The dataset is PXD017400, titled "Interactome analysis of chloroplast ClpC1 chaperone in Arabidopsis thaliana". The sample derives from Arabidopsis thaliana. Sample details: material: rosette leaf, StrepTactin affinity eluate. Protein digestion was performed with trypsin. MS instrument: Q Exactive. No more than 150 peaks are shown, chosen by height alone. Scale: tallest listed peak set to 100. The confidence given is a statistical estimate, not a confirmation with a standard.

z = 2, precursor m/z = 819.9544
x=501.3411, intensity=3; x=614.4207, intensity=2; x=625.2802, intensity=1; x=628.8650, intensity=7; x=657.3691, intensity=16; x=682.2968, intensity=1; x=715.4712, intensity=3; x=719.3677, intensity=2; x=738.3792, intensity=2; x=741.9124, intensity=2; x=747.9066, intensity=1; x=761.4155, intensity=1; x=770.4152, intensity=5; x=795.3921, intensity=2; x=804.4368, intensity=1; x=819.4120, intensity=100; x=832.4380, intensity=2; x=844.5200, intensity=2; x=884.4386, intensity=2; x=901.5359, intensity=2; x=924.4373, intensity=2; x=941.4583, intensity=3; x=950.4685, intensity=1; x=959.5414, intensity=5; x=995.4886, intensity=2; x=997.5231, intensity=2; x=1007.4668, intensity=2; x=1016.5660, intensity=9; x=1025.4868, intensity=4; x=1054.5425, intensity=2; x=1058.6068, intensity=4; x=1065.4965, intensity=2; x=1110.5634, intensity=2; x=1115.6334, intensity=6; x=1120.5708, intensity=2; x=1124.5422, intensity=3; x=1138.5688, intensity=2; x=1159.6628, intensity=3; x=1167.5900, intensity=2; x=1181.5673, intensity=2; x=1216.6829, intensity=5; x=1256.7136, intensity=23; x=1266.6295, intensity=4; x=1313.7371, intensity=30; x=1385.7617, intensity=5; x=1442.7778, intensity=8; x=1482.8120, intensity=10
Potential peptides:
- VPEPTVD[Carbamidomethyl]ETIQILK (0.40)
- [Carbamidomethyl]-VPEPTVDETIQILK (0.35)
- VPEPTVDE[Carbamidomethyl]TIQILK (0.05)
- another sequence or form (0.20)
Same sequence; the site is what is uncertain.
Peak identities for the leading candidate:
y4	501.3411
y5	614.4207
y11^2	657.3691
y6	715.4712
y13-H2O^2	761.4155
y13^2	770.4152
b7	795.3921
y7	844.5200
b8	924.4373
b9-H2O	1007.4668
y8	1016.5660
b9	1025.4868
y9	1115.6334
b10-H2O	1120.5708
b10	1138.5688
y10	1216.6829
b11	1266.6295
y11	1313.7371
y12	1442.7778